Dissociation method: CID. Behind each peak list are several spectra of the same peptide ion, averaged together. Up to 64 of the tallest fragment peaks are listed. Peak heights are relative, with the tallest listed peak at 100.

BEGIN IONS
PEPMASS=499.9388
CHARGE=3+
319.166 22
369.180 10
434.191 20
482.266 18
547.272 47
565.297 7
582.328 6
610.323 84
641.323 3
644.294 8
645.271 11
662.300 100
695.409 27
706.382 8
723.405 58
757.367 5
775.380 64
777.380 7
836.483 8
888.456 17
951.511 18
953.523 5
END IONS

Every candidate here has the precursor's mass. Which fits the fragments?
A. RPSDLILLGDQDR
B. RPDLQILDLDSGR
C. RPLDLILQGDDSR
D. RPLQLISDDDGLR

B

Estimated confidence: 0.99
Identified fragments: y6 662.30 | b5 610.32 | y7 775.38 | b6 723.41 | y5 547.27 | a6 695.41 | y3 319.17 | y4 434.19 | b8 951.51 | b4 482.27 | y8 888.46 | y6-NH3 645.27 | b3 369.18 | b7 836.48 | b6-NH3 706.38 | y6-H2O 644.29 | y10++ 565.30 | a5 582.33 | y7-H2O 757.37